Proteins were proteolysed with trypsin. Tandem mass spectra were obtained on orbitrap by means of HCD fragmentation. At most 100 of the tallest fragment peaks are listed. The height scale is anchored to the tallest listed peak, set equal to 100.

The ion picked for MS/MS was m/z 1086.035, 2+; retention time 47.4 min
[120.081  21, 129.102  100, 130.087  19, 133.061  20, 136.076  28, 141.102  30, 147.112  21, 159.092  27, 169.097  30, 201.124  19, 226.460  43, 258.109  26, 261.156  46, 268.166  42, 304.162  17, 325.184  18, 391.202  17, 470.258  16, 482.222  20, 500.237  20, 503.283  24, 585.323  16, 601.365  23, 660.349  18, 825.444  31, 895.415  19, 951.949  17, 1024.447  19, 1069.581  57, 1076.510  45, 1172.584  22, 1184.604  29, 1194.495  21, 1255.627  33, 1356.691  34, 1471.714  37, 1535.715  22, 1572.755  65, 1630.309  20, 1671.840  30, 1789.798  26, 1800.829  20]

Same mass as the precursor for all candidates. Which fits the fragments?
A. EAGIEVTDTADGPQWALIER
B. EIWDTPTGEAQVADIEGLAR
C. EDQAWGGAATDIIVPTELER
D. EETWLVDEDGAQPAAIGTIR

A, that is, EAGIEVTDTADGPQWALIER. b and y ions matched in the spectrum: 11 for A, 0 for B, 1 for C and 1 for D.

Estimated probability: 99%
Peak labels: 159.092 Imm-W, 258.109 b3, 304.162 y2, 482.222 b5-H2O, 500.237 b5, 601.365 y5, 1069.581 y9, 1184.604 y10, 1255.627 y11, 1356.691 y12, 1471.714 y13, 1572.755 y14, 1671.840 y15